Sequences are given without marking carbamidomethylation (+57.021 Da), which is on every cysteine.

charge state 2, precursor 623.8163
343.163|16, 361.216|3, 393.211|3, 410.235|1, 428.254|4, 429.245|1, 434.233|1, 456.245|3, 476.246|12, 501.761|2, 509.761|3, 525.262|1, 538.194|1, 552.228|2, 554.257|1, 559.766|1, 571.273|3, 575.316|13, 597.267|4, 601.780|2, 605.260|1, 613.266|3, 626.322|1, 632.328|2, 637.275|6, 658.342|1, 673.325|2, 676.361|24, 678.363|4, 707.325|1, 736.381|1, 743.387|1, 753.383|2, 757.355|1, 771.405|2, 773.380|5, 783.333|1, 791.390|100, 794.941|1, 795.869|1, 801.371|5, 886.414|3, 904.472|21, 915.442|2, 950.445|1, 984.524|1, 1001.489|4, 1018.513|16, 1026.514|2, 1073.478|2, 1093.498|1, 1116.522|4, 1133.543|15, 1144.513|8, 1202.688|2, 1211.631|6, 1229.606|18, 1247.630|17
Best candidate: LDNIDTVDVSR
Estimated probability: 99%
Other contenders: none
Modified residues: none
Mass error: -1.6 ppm
Explained intensity: 67%
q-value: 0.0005
Precursor neutral mass: 1245.618 Da
Order not fixed by the main ion series: V9-R11
Ions assigned:
343.163 → b3
361.216 → y3
456.245 → b4
476.246 → y4
509.761 → y9++
571.273 → b5
575.316 → y5
676.361 → y6
753.383 → b7-H2O
773.380 → y7-H2O
791.390 → y7
886.414 → b8
904.472 → y8
1001.489 → y9-NH3
1018.513 → y9
1116.522 → y10-NH3
1133.543 → y10

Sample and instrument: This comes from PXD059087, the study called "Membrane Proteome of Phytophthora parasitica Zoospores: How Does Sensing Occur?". In terms of species, the sample is from Phytophthora nicotianae. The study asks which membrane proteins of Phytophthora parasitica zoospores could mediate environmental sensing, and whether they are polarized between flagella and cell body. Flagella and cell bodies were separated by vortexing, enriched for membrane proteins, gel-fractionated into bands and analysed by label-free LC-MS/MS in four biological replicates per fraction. Protease: trypsin. MS used: timsTOF Pro.